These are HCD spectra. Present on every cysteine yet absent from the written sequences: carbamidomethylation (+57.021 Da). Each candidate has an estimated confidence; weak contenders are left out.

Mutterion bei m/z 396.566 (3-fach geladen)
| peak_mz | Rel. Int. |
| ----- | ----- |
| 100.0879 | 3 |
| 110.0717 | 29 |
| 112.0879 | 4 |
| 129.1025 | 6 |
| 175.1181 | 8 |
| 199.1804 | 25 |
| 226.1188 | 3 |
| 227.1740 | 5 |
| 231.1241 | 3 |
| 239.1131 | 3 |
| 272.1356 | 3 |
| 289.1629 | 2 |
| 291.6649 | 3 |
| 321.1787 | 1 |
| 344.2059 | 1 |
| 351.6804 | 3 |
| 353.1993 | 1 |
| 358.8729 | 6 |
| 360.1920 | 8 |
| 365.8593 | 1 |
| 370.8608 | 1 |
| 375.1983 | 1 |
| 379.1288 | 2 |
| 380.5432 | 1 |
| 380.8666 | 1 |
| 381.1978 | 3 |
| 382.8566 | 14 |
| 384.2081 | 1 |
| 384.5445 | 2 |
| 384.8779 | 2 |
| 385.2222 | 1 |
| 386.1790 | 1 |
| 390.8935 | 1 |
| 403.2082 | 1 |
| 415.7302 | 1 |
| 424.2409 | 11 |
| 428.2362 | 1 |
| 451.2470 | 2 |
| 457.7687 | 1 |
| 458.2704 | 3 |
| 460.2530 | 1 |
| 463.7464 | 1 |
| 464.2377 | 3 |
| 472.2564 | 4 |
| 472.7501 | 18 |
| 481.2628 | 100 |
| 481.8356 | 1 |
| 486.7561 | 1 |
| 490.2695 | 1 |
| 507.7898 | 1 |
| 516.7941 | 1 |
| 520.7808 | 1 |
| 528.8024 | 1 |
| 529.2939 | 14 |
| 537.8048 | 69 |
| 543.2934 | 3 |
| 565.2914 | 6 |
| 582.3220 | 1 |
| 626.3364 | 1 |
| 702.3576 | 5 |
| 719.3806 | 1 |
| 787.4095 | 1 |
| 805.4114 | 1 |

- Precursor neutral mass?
  1186.676 Da, calculated as (m/z − 1.00728) × 3.

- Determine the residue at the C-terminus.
  R, that is, arginine.

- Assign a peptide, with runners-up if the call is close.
  #1 IINKHHRNR	99%

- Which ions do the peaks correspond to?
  [(481.26, "y7++"), (537.80, "y8++"), (110.07, "immonium H"), (199.18, "a2"), (472.75, "y7-NH3++"), (529.29, "y8-NH3++"), (424.24, "y6++"), (360.19, "y5++"), (175.12, "y1"), (358.87, "y8+++"), (565.29, "y4-NH3"), (702.36, "y5-NH3"), (227.17, "b2"), (112.09, "immonium R-NH3"), (272.14, "y2-NH3"), (351.68, "y5-NH3++"), (291.66, "y4++"), (289.16, "y2"), (321.18, "y7+++"), (415.73, "y6-NH3++"), (390.89, "p-NH3+++"), (719.38, "y5"), (428.24, "y3-NH3"), (582.32, "y4")]